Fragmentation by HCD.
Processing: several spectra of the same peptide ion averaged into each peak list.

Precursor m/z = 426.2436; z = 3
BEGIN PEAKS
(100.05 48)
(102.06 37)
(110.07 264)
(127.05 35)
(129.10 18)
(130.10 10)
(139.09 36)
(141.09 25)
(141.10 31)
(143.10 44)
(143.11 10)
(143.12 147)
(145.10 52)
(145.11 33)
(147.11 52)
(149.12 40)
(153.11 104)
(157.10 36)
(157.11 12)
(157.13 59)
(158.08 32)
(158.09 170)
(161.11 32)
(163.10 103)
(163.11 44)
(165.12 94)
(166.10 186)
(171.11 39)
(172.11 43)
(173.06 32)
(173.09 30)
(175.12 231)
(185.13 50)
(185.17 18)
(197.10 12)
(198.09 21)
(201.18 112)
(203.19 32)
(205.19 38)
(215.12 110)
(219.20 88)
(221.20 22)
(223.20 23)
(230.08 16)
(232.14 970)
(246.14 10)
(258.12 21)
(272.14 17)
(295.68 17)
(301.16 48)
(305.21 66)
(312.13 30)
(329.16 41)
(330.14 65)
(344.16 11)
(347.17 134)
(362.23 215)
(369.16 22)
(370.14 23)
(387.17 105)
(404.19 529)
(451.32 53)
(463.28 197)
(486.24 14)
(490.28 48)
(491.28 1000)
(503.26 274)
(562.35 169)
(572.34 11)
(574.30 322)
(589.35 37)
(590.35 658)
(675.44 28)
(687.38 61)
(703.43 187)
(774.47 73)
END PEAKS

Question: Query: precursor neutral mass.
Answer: The neutral mass is 1275.709 Da, from (m/z − 1.00728) × 3.

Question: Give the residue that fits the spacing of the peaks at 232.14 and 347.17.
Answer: Measured gap 115.03 versus residue mass 115.03: a match to asparagine (N) with deamidation.

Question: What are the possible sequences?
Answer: [iTRAQ8plex]-GEVLAVGN[Deamidated]GR
Conf.: confident

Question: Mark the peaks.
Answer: 175.12 y1+ | 232.14 y2+ | 347.17 y3+ | 404.19 y4+ | 503.26 y5+ | 574.30 y6+ | 687.38 y7+ | 362.23 b1+ | 491.28 b2+ | 590.35 b3+ | 703.43 b4+ | 774.47 b5+ | 157.11 y1-H2O+ | 158.09 y1-NH3+ | 215.12 y2-NH3+ | 329.16 y3-H2O+ | 330.14 y3-NH3+ | 387.17 y4-NH3+ | 486.24 y5-NH3+ | 572.34 b3-H2O+ | 463.28 a2+ | 562.35 a3+ | 675.44 a4+ | 129.10 internal VG-CO | 143.12 internal AV-CO | 157.10 internal VG | 157.13 internal LA-CO | 171.11 internal AV | 173.06 internal GN[Deamidated] | 185.13 internal LA | 230.08 internal GN[Deamidated]G | 102.06 imm. E | 305.21 intact tag